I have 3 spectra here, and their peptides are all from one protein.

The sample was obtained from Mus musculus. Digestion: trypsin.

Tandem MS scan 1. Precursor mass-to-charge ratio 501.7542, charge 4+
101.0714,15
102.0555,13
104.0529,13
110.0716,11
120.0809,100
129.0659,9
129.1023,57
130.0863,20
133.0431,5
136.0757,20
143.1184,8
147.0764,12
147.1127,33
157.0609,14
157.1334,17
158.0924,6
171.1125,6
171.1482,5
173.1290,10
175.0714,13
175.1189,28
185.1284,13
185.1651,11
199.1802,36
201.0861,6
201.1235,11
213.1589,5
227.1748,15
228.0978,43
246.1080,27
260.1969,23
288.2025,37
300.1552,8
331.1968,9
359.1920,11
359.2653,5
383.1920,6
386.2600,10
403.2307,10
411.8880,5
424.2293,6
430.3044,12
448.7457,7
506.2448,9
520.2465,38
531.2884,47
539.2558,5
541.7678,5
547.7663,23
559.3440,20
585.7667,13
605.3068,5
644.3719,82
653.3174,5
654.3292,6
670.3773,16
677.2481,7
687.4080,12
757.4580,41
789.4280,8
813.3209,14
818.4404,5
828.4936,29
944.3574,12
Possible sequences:
* IIKEHEEC(+57.02)MFQEAVIK, confident
What each peak is: {"147.1127": "y1", "260.1969": "y2", "359.2653": "y3", "430.3044": "y4", "559.3440": "y5", "687.4080": "y6", "227.1748": "b2", "520.2465": "b8++", "585.7667": "b9++", "129.1023": "y1-H2O", "130.0863": "y1-NH3", "670.3773": "y6-NH3", "199.1802": "a2", "300.1552": "int(EAV)", "101.0714": "Q immonium", "102.0555": "E immonium", "104.0529": "M immonium", "110.0716": "H immonium", "120.0809": "F immonium", "133.0431": "C(cam) immonium"}

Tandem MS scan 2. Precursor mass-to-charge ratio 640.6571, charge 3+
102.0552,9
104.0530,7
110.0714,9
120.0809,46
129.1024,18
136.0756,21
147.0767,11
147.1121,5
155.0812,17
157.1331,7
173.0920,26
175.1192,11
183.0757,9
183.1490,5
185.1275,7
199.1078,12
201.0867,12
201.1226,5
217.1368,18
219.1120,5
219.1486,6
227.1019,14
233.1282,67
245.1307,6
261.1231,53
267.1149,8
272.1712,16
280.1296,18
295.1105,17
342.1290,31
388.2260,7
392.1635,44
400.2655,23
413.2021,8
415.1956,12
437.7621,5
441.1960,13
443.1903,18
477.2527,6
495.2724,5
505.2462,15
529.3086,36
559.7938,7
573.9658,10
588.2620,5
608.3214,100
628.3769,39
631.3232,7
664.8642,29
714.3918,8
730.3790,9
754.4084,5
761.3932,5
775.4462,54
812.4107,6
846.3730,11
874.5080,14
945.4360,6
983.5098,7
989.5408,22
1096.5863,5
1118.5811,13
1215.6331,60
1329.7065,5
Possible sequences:
* EAPYMLPEDVFVEKPR, confident
What each peak is: {"175.1192": "y1", "272.1712": "y2", "400.2655": "y3", "529.3086": "y4", "628.3769": "y5", "775.4462": "y6", "388.2260": "y6++", "874.5080": "y7", "437.7621": "y7++", "989.5408": "y8", "495.2724": "y8++", "1118.5811": "y9", "559.7938": "y9++", "1215.6331": "y10", "608.3214": "y10++", "664.8642": "y11++", "730.3790": "y12++", "573.9658": "y14+++", "201.0867": "b2", "183.0757": "b2-H2O", "280.1296": "b3-H2O", "443.1903": "b4-H2O", "102.0552": "a1", "173.0920": "a2", "199.1078": "int(PE-CO)", "217.1368": "int(ML-CO)", "227.1019": "int(PE)", "233.1282": "int(PY-CO)", "245.1307": "int(ML)", "261.1231": "int(PY)", "267.1149": "int(YM-CO)", "295.1105": "int(YM)", "342.1290": "int(PED)", "392.1635": "int(PYM)", "441.1960": "int(PEDV)", "505.2462": "int(PYML)", "588.2620": "int(PEDVF)", "104.0530": "M immonium", "120.0809": "F immonium", "136.0756": "Y immonium"}

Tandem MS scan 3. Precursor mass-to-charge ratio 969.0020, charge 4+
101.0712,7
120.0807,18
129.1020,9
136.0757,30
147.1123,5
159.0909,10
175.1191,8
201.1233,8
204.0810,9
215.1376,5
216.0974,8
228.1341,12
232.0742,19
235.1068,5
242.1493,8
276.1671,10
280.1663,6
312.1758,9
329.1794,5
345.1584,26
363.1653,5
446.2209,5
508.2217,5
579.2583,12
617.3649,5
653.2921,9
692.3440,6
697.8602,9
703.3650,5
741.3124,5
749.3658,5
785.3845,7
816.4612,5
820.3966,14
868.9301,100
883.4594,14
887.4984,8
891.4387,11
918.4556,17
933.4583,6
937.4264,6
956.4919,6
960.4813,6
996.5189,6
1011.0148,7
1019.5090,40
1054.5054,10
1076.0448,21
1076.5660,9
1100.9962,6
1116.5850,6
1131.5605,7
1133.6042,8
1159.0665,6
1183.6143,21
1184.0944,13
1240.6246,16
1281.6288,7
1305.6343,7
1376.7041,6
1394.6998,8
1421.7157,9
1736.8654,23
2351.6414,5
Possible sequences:
* C(+57.02)ALYALGAAYLNLISQLTTVPAFC(+57.02)QHIHEVIETR, confident
What each peak is: {"175.1191": "y1", "276.1671": "y2", "617.3649": "y5", "883.4594": "y7", "1133.6042": "y9", "1421.7157": "y11", "1736.8654": "y14", "868.9301": "y14++", "918.4556": "y15++", "1019.5090": "y17++", "1076.0448": "y18++", "1183.6143": "y20++", "232.0742": "b2", "345.1584": "b3", "508.2217": "b4", "579.2583": "b5", "692.3440": "b6", "749.3658": "b7", "820.3966": "b8", "891.4387": "b9", "1054.5054": "b10", "1281.6288": "b12", "1394.6998": "b13", "1116.5850": "y9-NH3", "960.4813": "y16-NH3++", "1011.0148": "y17-NH3++", "1131.5605": "y19-NH3++", "1376.7041": "b13-H2O", "204.0810": "a2", "201.1233": "int(IS)", "215.1376": "int(LT)", "216.0974": "int(SQ)", "228.1341": "int(LN)", "235.1068": "int(YA)", "242.1493": "int(QL)", "329.1794": "int(ISQ)", "363.1653": "int(GAAY)", "741.3124": "int(PAFC(+57.02)QH)", "101.0712": "Q immonium", "120.0807": "F immonium", "136.0757": "Y immonium"}

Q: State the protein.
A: Protein EFR3 homolog B (Efr3b, Q6ZQ18).

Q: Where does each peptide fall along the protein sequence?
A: IIKEHEECMFQEAVIK (365-380), CALYALGAAYLNLISQLTTVPAFCQHIHEVIETR (590-623), EAPYMLPEDVFVEKPR (626-641).

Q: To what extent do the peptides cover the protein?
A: Together they cover 66 out of 817 residues (8%).